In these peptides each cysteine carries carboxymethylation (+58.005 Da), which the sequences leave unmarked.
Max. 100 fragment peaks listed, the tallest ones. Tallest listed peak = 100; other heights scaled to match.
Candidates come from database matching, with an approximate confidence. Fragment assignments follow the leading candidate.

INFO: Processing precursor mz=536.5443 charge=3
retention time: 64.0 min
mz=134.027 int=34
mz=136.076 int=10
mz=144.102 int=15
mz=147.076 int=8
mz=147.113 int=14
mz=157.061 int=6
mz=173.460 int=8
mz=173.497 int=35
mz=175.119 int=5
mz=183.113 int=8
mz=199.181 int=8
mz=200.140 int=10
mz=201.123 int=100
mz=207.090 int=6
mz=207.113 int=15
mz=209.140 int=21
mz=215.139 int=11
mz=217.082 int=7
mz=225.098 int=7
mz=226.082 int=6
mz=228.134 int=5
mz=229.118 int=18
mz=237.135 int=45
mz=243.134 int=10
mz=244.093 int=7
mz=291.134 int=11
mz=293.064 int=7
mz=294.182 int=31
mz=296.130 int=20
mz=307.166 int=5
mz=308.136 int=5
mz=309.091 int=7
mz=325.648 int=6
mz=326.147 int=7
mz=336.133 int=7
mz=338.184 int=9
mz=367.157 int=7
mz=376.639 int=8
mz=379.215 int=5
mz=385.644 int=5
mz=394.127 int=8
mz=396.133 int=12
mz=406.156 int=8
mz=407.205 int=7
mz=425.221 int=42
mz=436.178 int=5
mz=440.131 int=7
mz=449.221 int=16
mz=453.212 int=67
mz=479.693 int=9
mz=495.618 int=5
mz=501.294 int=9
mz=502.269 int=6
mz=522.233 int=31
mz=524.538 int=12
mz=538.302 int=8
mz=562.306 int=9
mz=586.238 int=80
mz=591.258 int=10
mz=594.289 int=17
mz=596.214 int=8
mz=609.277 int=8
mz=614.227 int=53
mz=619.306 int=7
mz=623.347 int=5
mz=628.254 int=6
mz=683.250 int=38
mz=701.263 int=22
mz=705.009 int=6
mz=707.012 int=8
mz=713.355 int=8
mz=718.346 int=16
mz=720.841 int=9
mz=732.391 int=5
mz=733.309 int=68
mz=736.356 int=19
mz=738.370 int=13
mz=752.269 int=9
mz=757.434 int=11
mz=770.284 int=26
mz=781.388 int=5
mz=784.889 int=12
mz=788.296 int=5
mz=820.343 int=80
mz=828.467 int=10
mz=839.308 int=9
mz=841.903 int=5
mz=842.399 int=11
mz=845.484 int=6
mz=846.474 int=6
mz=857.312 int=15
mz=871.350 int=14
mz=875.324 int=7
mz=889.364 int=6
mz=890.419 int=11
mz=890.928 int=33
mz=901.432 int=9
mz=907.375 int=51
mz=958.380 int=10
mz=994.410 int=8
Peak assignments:
ion	m/z
y1	147.113
int VT-H2O	183.113
int VT	201.123
a2	209.140
int TD	217.082
b2	237.135
int CM	293.064
y2	294.182
int FC	309.091
b3	338.184
y5²⁺	367.157
b7-H2O²⁺	385.644
y3	425.221
int FCM	440.131
b4	453.212
y4	586.238
b5-H2O	596.214
b5	614.227
b6-H2O	683.250
b6	701.263
y5	733.309
b7-H2O	770.284
b7	788.296
y6	820.343
b8-H2O	857.312
b8	875.324
y7-H2O	889.364
y7	907.375
y8	994.410
Best candidate: HVTDCSSSFCMFK
Confidence in the match: 99%
Calculated mass: 1606.6102 Da
Precursor error: +0.5 ppm
Matched intensity: 53%
Cleavages seen: 11 of 12
Precursor neutral mass: 1606.611 Da

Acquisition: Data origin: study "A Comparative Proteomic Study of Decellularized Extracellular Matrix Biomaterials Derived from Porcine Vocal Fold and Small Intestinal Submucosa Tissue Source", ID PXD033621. Sample organism: Sus scrofa. Sample conditions: material: vocal fold; treatment: native (not decellularized). Proteolysis was carried out with trypsin. Tandem mass spectra were obtained on Orbitrap Fusion.